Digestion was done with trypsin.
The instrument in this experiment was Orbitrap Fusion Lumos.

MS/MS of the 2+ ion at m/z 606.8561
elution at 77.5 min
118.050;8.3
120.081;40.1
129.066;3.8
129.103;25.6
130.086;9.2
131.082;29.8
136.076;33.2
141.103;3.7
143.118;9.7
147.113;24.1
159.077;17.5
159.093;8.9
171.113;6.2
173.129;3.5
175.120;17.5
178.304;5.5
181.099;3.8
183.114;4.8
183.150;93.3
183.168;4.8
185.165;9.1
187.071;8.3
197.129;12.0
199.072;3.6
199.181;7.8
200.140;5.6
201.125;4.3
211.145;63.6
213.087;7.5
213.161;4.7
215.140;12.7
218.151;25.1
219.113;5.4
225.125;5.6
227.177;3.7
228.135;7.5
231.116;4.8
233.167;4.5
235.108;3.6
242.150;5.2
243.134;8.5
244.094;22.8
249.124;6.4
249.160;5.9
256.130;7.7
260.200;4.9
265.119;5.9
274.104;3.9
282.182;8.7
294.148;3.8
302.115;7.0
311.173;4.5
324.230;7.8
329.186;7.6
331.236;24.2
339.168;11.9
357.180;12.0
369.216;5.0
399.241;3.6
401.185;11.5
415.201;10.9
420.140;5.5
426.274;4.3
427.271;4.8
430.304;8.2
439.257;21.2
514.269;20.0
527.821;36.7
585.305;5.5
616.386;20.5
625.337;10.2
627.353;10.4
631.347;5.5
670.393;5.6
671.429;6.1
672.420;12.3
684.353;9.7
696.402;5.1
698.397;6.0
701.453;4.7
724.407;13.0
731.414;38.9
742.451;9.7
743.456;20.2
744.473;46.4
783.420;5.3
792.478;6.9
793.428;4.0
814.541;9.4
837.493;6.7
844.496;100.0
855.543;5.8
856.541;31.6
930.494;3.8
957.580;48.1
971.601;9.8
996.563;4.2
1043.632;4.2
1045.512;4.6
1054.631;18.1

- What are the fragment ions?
  y1-H2O 129.103, y1-NH3 130.086, a2 131.082, y1 147.113, b2 159.077, immonium W 159.093, y2-H2O 200.140, y2-NH3 201.125, y2 218.151, a3 228.135, b3 256.130, int APL 282.182, int PLL 324.230, y3 331.236, b4 369.216, int WVL 399.241, int DWV 401.185, int LDW 415.201, y4 430.304, int PLLD 439.257, int LDWV 514.269, y9(2+) 527.821, y5 616.386, int PLLDW 625.337, int PLLDWV 724.407, y6 731.414, y7 844.496, y8 957.580, y9 1054.631

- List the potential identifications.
  * SAPLLDWVLAK (0.99)

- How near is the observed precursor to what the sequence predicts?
  The calculated m/z equals 606.8530; accordingly, the error equals +5.1 ppm.

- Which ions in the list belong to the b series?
  b2, b3 and b4.

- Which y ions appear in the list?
  y1, y2, y3, y4, y5, y6, y7, y8 and y9.